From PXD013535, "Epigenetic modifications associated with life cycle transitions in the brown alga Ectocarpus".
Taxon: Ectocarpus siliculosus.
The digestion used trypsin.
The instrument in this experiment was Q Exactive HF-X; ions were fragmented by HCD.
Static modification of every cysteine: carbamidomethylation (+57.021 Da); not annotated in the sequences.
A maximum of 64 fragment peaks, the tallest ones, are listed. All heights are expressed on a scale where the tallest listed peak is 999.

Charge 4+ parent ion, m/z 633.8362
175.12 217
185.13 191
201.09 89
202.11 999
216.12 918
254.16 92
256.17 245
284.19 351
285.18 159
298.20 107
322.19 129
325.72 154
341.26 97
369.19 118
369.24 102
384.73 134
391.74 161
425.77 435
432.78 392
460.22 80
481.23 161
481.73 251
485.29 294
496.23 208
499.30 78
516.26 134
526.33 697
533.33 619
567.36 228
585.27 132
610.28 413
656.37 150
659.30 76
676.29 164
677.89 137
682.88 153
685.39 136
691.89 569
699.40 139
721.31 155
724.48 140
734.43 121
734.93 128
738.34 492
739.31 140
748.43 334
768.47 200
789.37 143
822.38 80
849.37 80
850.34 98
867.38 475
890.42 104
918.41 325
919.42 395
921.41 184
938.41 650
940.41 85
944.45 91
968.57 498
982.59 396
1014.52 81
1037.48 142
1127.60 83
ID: IAALKGAVDKGDTAAIVAEQNCFR[Methyl]
Conf.: highly likely
Other possibilities: nothing close
Calculated mass: 2531.3166 Da
Share of listed intensity explained: 28%
Backbone bonds with an ion: 11 of 23
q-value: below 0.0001
Source protein: Imm downregulated 23 (Esi_0085_0010, D7G7Q2)
Location: 89-112
Protein's organism: Ectocarpus siliculosus
Order not shown by the fragments: I1-A2, L4-V8, D9-A14, C22-R24
Peak assignments:
m/z 938.41: y7
m/z 691.89: b15++
m/z 738.34: y5
m/z 867.38: y6
m/z 610.28: y4
m/z 748.43: b16++
m/z 256.17: b3
m/z 496.23: y3
m/z 185.13: b2
m/z 721.31: y5-NH3
m/z 682.88: b15-H2O++
m/z 656.37: b14++
m/z 1037.48: y8
m/z 724.48: b8
m/z 849.37: y6-H2O